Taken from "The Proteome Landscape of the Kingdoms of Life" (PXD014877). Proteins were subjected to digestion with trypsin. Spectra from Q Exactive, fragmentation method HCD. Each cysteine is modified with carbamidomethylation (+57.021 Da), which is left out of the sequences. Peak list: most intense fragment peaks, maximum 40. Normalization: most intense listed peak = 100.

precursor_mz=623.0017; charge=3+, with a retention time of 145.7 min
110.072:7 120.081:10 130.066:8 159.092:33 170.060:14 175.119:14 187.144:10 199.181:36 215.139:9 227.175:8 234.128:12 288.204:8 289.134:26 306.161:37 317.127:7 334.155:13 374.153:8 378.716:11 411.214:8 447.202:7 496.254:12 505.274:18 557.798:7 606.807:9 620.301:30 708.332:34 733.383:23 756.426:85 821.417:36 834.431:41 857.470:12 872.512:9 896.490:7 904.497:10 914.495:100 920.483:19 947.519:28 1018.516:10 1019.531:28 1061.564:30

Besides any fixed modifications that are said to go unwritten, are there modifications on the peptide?
No, there is none to report.

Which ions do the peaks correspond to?
y1 +R at 175.12, y4 +TTQ at 505.27, y5 +D at 620.30, y6 +L at 733.38, y7 +T at 834.43, y8 +L at 947.52, b5 at 496.25, b7 +PD at 708.33, b8 +L at 821.42, b8++ at 411.21, b9 +V at 920.48, H immonium at 110.07

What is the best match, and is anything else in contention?
  HSLSAPDLVLTLDTTQR | 0.99

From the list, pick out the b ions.
b5, b7, b8 and b9.